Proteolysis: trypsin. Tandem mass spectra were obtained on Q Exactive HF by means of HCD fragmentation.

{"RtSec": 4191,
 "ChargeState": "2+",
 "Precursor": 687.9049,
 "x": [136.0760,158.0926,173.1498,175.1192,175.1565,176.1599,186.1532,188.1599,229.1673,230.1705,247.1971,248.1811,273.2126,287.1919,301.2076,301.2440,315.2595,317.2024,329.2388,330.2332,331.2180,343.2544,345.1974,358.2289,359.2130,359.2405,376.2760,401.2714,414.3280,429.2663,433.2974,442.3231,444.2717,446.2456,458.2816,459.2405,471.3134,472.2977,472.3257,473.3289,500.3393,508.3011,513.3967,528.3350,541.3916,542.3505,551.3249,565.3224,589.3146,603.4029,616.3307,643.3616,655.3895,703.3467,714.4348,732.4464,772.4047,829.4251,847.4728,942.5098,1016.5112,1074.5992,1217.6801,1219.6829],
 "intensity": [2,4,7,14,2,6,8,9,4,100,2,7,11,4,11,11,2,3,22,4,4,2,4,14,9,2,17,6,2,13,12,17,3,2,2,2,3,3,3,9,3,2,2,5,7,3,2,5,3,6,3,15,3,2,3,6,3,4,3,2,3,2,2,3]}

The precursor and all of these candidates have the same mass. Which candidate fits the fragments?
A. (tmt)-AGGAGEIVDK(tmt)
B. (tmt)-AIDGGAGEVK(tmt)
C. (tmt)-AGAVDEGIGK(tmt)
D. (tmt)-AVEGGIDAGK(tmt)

It's C: (tmt)-AGAVDEGIGK(tmt).

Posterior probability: 99%
Marked peaks:
tag ion: 230.1705
y1+: 376.2760
b5+: 643.3616
b2+: 358.2289
b3+: 429.2663
y2+: 433.2974
a1+: 273.2126
b1+: 301.2076
a3+: 401.2714
y5+: 732.4464
y4+: 603.4029
b4+: 528.3350
b7+: 829.4251
a2+: 330.2332
y6+: 847.4728
b6+: 772.4047
y5-H2O+: 714.4348
a4+: 500.3393
y9+: 1074.5992
b8+: 942.5098